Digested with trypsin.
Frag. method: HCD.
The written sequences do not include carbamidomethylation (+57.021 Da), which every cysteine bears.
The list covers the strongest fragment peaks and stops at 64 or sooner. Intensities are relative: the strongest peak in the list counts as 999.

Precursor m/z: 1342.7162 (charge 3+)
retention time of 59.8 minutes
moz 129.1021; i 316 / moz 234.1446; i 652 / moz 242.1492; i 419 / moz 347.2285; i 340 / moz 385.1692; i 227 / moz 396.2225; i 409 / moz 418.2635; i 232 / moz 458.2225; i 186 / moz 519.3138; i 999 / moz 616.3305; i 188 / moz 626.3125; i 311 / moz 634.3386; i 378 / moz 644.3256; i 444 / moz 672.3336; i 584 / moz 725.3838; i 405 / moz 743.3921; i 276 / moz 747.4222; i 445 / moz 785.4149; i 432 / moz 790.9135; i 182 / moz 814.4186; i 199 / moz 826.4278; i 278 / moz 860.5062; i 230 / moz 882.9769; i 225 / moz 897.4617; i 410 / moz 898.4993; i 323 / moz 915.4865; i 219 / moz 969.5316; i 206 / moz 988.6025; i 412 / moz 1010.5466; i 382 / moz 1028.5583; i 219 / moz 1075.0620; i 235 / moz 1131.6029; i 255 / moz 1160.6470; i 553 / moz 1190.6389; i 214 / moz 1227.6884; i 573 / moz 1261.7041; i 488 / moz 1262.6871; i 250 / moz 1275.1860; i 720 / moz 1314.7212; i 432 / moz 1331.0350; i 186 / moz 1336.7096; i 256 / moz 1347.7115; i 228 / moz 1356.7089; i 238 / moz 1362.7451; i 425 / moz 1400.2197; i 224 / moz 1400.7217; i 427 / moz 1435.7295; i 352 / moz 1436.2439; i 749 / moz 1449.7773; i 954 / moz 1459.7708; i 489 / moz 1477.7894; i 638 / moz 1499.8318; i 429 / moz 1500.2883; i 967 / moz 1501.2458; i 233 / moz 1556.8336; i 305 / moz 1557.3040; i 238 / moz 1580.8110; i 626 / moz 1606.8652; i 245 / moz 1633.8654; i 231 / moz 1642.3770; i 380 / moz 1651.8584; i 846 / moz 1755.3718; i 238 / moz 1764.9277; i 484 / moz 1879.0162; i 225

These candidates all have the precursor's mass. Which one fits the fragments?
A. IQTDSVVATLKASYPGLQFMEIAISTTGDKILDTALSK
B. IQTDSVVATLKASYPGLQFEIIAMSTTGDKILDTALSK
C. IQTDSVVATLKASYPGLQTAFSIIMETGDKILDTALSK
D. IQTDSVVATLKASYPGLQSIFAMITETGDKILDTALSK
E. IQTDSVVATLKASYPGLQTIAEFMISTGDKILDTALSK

The peptide is IQTDSVVATLKASYPGLQFEIIAMSTTGDKILDTALSK (B). b and y ions matched in the spectrum: 30 for A, 38 for B, 26 for C, 26 for D and 26 for E.

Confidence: 0.99
Peak assignments: 129.1021 -> y1-18 | 234.1446 -> y2 | 242.1492 -> b2 | 347.2285 -> y3 | 396.2225 -> int PGLQ | 418.2635 -> y4 | 458.2225 -> b4 | 519.3138 -> y5 | 616.3305 -> y6-18 | 626.3125 -> b6-18 | 634.3386 -> y6 | 644.3256 -> b6 | 672.3336 -> int PGLQFE | 725.3838 -> y14(2+) | 743.3921 -> b7 | 747.4222 -> y7 | 790.9135 -> y15(2+) | 814.4186 -> b8 | 826.4278 -> y16(2+) | 860.5062 -> y8 | 882.9769 -> y17(2+) | 897.4617 -> b9-18 | 915.4865 -> b9 | 988.6025 -> y9 | 1010.5466 -> b19(2+) | 1028.5583 -> b10 | 1075.0620 -> b20(2+) | 1131.6029 -> b21(2+) | 1160.6470 -> y11 | 1227.6884 -> b12 | 1261.7041 -> y12 | 1275.1860 -> y24(2+) | 1314.7212 -> b13 | 1336.7096 -> prec-18(3+) | 1347.7115 -> y25-18(2+) | 1356.7089 -> y25(2+) | 1362.7451 -> y13 | 1400.2197 -> y26(2+) | 1400.7217 -> y26(2+)+i | 1435.7295 -> y27(2+) | 1449.7773 -> y14 | 1459.7708 -> b14-18 | 1477.7894 -> b14 | 1556.8336 -> b15-18 | 1580.8110 -> y15 | 1606.8652 -> y30(2+) | 1633.8654 -> y16-18 | 1642.3770 -> y31(2+) | 1651.8584 -> y16 | 1764.9277 -> y17